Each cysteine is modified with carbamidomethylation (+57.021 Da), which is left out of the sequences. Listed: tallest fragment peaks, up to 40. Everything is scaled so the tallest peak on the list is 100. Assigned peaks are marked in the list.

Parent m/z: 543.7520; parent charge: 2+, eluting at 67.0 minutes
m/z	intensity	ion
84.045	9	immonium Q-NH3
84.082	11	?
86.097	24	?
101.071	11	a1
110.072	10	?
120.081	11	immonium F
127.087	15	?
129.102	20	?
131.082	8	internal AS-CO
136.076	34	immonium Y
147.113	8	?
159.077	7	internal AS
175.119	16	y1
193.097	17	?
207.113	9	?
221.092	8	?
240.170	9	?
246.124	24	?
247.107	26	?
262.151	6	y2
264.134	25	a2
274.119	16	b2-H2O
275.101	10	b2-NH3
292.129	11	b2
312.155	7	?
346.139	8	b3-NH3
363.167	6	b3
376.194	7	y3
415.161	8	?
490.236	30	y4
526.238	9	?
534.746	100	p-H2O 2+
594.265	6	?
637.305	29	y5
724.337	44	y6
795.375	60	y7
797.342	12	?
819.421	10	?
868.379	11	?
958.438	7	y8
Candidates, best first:
- QYASFNNSR (99%)
PTMs: none
Matched intensity: 65%
Bond coverage: 8 of 8
Measured neutral mass: 1085.489 Da
Peptide ends: one end was not made by the enzyme
Residues the ladder does not order: none

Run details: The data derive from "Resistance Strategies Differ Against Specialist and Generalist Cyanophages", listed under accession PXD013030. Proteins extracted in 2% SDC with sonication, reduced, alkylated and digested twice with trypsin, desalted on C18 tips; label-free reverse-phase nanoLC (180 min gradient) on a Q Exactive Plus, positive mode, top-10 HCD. The sample: organism: Synechococcus; treatment: cyanophage infection. Protease: trypsin. The method of fragmentation was HCD.